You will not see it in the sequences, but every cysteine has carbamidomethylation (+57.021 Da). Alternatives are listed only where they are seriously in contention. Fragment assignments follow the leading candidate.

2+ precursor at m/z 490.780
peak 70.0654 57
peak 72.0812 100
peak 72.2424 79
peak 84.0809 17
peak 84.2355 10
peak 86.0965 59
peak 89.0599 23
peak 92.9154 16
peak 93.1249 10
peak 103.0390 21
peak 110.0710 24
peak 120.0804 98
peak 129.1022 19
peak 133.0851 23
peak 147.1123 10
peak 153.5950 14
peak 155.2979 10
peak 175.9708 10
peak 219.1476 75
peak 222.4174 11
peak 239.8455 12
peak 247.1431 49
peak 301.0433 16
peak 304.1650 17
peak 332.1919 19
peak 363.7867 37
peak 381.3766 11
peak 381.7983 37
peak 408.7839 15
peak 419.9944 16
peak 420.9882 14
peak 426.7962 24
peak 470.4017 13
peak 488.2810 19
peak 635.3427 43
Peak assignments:
- 147.11: y1
- 332.19: y3
- 488.28: y5
- 635.34: y6
- 247.14: b2
- 129.10: y1-H2O
- 219.15: a2
- 304.17: int. VFG
- 72.08: Imm-V
- 84.08: Imm-K-NH3
- 120.08: Imm-F
Candidate sequences:
  VFVFGVNAK (0.99)
Mods: none
Chemical formula: C48H73N11O11
Calculated monoisotopic mass: 979.5491 Da
Intensity explained: 45%
Cleavages seen: 5 of 8
Order not shown by the fragments: V1-F2, G5-V6, N7-A8

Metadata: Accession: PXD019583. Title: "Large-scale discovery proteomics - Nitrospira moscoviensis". The sample analysed here came from Nitrospira moscoviensis. The peptides come from proteins digested with trypsin. Source instrument: Q Exactive.